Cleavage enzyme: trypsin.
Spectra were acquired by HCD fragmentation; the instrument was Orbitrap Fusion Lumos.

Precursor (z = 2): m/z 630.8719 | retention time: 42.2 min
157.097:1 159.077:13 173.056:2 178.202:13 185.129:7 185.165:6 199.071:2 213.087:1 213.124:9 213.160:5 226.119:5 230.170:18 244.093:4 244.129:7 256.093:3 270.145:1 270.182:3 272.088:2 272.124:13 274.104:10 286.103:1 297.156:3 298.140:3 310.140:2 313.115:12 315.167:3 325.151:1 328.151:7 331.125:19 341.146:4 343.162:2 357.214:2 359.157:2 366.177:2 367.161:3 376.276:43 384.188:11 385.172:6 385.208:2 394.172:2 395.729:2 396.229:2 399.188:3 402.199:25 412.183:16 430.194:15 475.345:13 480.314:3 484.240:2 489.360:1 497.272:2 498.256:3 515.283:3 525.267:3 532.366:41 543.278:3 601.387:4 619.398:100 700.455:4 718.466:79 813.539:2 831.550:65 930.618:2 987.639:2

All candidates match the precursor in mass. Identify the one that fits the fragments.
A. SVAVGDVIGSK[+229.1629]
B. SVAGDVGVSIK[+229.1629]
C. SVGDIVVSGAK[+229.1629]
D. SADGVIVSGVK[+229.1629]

Answer: D

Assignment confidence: confident, 99%
Assignments: 619.398 (y4); 718.466 (y5); 831.550 (y6); 376.276 (y1); 532.366 (y3); 402.199 (a5); 331.125 (b4); 230.170 (tag ion); 412.183 (b5-H2O); 430.194 (b5); 159.077 (b2); 475.345 (y2); 272.124 (internal DGV); 313.115 (b4-H2O); 274.104 (b3); 244.129 (internal VSG); 185.165 (internal VI-CO); 226.119 (internal VSG-H2O); 213.160 (internal VI); 601.387 (y4-H2O); 700.455 (y5-H2O); 244.093 (internal ADG); 270.182 (internal GVI); 525.267 (b6-H2O); 515.283 (a6); 543.278 (b6); 256.093 (b3-H2O); 813.539 (y6-H2O); 385.208 (internal DGVI); 343.162 (internal ADGV); 987.639 (y8); 930.618 (y7); 357.214 (internal IVSG); 173.056 (internal DG); 157.097 (internal GV)